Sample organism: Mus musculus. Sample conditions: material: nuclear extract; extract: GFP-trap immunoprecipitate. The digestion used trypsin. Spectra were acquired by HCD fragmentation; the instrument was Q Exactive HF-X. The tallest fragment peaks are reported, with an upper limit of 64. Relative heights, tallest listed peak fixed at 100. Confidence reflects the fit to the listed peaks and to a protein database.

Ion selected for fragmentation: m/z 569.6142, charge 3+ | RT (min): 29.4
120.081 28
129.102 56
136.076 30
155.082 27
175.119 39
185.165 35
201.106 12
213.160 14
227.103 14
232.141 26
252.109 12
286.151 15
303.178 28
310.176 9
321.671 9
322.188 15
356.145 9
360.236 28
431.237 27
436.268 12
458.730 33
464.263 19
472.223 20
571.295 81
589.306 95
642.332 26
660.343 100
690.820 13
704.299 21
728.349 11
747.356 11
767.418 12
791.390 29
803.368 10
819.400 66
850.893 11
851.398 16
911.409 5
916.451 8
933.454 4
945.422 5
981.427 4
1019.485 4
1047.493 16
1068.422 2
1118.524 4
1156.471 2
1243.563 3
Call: LVNHPEEPMAGTQAGR, probability 99%
PTMs: none
Theoretical neutral mass: 1705.8206 Da
Explained intensity: 69%
Backbone bonds with an ion: 11 of 15
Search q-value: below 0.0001
Protein match: Regulator of telomere elongation helicase 1 (Rtel1, Q0VGM9)
Location: 880-895
Species: Mus musculus
Order taken from the database: L1-V2, P5-E7, G11-T12
Fragment assignments: 175.119 y1, 232.141 y2, 303.178 y3, 431.237 y4, 589.306 y6, 660.343 y7, 791.390 y8, 1243.563 y12, 690.820 y13^2, 213.160 b2, 464.263 b4, 819.400 b7, 916.451 b8, 458.730 b8^2, 1047.493 b9, 1118.524 b10, 286.151 y3-NH3, 571.295 y6-H2O, 642.332 y7-H2O, 321.671 y7-H2O^2, 310.176 b3-NH3, 185.165 a2, 436.268 a4, 227.103 int PE, 252.109 int NH, 356.145 int PEE